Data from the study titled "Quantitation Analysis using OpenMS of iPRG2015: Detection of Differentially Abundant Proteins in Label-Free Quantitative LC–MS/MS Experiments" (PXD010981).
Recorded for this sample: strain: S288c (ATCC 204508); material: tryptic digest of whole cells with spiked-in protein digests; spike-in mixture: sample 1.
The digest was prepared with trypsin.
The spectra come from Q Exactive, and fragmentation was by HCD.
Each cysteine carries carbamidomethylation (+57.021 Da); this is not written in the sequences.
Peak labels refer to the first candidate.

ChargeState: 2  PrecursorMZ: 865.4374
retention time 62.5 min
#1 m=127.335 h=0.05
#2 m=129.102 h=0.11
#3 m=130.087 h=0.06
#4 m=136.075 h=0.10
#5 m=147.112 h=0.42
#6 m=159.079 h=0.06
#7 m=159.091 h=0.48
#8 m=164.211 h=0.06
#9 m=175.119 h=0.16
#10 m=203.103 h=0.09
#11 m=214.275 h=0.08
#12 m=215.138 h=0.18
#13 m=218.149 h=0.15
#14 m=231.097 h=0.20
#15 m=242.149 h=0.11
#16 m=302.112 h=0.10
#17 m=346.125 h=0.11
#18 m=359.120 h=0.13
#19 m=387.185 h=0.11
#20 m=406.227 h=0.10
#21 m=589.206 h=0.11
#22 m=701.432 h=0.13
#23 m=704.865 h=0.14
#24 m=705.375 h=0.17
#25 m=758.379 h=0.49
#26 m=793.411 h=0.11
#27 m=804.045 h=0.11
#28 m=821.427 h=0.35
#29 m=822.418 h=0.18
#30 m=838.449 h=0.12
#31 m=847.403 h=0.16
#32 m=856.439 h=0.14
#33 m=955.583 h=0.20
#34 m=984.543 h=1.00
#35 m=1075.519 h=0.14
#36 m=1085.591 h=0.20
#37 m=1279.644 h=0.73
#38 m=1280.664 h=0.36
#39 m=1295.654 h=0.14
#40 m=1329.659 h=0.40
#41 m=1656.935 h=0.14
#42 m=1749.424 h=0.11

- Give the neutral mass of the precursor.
  1728.860 Da. Working: subtract the proton mass 1.00728 from the m/z, then multiply by 2.

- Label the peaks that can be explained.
  y1 +K 147.112
y2 +A 218.149
y6 701.432
y9 +PAD 984.543
y10 +T 1085.591
y12 +DE 1329.659
y13^2 +W 758.379
b2 +LT 215.138
y1-H2O 129.102
y1-NH3 130.087
parent-H2O^2 856.439
internal ET-CO 203.103
internal ET 231.097
internal WD 302.112
internal DET 346.125
immonium W 159.091

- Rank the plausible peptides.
  LTWDETPADRVEVAK
Confidence: high
Other possibilities: none